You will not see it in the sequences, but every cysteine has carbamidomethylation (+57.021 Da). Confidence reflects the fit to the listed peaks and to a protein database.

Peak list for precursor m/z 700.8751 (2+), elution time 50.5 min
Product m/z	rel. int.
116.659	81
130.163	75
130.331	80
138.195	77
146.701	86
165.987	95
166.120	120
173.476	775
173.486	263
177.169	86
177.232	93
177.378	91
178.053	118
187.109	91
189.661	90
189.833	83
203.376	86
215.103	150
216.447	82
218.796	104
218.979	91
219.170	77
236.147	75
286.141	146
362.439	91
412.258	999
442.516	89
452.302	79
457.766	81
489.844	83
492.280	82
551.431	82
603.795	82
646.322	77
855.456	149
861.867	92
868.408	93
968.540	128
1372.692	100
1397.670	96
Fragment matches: a2 at 187.109, b2 at 215.103, b3 at 286.141, y4 at 412.258, y9 at 855.456, y10 at 968.540
Best candidate: VDAFIDASAVPPAK
Estimated confidence: 90%
Alternative assignments: nothing close
Chemical formula: C64H101N15O20
Intensity explained: 30%
Organism: Nitratidesulfovibrio vulgaris
Residues the ladder does not order: V1-D2, D6-V10, P11-K14

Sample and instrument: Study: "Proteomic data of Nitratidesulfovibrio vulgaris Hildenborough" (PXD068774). Biological source: Nitratidesulfovibrio vulgaris str. Hildenborough. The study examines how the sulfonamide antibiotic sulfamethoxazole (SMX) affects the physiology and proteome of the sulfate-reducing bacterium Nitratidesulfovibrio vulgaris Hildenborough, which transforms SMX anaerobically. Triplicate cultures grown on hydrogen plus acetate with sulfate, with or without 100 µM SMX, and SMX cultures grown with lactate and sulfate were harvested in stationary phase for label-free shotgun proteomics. The proteins underwent trypsin digestion. Spectra were recorded on Orbitrap Fusion using HCD fragmentation.